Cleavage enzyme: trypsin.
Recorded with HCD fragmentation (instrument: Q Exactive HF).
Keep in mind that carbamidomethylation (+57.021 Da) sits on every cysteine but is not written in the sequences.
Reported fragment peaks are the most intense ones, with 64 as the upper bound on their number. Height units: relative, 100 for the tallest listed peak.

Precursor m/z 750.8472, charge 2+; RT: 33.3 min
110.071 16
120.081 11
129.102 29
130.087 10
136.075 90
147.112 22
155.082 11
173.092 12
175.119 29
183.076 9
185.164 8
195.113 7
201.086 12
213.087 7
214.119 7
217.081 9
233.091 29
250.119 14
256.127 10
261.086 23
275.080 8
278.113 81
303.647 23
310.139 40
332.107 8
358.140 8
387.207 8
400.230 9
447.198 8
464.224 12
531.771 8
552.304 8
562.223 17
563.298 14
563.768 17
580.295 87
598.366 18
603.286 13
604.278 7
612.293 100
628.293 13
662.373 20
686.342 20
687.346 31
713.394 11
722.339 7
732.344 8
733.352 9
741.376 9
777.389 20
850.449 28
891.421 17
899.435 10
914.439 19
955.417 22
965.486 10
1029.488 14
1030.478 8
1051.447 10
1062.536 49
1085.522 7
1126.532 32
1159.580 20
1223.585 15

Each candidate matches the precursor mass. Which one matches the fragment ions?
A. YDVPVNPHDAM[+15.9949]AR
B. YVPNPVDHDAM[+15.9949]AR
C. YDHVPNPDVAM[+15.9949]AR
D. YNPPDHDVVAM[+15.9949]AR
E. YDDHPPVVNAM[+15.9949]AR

Candidate D: YNPPDHDVVAM[+15.9949]AR. Matching the b and y ions to the spectrum gives 2 for A, 2 for B, 4 for C, 12 for D and 2 for E.

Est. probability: 0.99
Assignments: 110.071 -> H immonium, 136.075 -> Y immonium, 175.119 -> y1, 195.113 -> internal PP, 213.087 -> internal PD, 250.119 -> a2, 261.086 -> b2-NH3, 278.113 -> b2, 310.139 -> internal PPD, 358.140 -> b3-NH3, 400.230 -> y4-CH4SO, 447.198 -> y4-NH3, 464.224 -> y4, 531.771 -> y10-CH4SO^2+, 562.223 -> internal PPDHD, 563.298 -> y5, 563.768 -> y10^2+, 580.295 -> y11-CH4SO^2+, 598.366 -> y6-CH4SO, 603.286 -> y11-H2O^2+, 612.293 -> y11^2+, 662.373 -> y6, 713.394 -> y7-CH4SO, 777.389 -> y7, 850.449 -> y8-CH4SO, 914.439 -> y8, 965.486 -> y9-CH4SO, 1029.488 -> y9, 1062.536 -> y10-CH4SO, 1126.532 -> y10, 1159.580 -> y11-CH4SO, 1223.585 -> y11